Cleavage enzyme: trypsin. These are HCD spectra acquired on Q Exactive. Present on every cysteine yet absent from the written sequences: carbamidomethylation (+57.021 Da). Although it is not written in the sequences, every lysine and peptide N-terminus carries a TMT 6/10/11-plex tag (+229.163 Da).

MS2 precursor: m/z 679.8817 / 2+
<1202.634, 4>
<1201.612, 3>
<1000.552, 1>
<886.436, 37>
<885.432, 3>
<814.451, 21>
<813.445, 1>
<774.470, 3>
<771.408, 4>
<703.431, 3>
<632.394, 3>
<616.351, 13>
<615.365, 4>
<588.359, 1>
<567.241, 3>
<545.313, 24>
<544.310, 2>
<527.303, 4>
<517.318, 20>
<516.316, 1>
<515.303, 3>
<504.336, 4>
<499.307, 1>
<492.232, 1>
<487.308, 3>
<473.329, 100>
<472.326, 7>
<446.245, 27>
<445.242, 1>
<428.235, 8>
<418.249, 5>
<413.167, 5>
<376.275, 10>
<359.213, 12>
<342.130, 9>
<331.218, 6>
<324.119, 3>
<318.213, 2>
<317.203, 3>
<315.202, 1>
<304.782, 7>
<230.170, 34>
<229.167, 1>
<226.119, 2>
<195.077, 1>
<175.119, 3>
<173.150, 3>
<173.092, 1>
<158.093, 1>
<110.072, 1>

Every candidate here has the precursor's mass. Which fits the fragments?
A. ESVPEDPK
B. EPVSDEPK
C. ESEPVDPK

Choice A (ESVPEDPK).

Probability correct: 0.99
Annotation: {"230.170": "intact tag", "324.119": "internal PED-H2O", "331.218": "a1", "342.130": "internal PED", "359.213": "b1", "376.275": "y1", "418.249": "a2", "428.235": "b2-H2O", "446.245": "b2", "473.329": "y2", "517.318": "a3", "527.303": "b3-H2O", "545.313": "b3", "588.359": "y3", "771.408": "b5", "814.451": "y5", "886.436": "b6", "1000.552": "y7"}